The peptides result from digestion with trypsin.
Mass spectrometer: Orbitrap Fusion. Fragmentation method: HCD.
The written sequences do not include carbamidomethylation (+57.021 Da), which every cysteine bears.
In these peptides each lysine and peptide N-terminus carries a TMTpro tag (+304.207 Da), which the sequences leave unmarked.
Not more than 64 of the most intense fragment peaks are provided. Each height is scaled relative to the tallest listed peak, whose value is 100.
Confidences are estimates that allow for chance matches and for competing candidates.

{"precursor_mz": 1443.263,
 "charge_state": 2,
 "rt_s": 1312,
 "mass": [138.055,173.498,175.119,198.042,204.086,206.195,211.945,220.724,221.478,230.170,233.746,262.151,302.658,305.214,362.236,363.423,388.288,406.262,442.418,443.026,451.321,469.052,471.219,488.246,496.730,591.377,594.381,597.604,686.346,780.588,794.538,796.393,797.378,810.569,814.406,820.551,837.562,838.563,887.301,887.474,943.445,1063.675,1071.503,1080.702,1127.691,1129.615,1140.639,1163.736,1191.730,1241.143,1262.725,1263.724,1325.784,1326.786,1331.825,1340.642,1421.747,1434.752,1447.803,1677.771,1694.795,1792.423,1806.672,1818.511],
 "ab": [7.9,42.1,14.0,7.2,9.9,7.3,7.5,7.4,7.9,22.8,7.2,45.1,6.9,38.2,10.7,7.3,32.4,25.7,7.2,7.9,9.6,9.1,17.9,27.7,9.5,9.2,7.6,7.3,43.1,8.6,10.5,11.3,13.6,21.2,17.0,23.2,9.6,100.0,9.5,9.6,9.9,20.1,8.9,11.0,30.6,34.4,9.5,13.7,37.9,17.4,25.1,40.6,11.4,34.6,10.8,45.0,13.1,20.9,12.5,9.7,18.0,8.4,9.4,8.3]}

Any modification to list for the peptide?
Negative.

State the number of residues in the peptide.
It has 21 residues.

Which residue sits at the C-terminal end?
It is arginine (R).

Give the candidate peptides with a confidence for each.
TKPQQPAGEPATQEQPTPESR
Probability correct: 99%

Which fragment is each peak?
b2 at 838.563, y2 at 262.151, y12 at 1340.642, y6 at 686.346, intact tag at 305.214, b5 at 1191.730, y4 at 488.246, b1 at 406.262, b2-H2O at 820.551, a2 at 810.569, precursor-NH3^2 at 1434.752, b4 at 1063.675, y16 at 1694.795, y4-NH3 at 471.219, y7 at 814.406, y1 at 175.119, a5 at 1163.736, y7-NH3 at 797.378, y7-H2O at 796.393, y8 at 943.445, y16-NH3 at 1677.771, y9 at 1071.503

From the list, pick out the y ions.
y1, y2, y4, y6, y7, y8, y9, y12 and y16.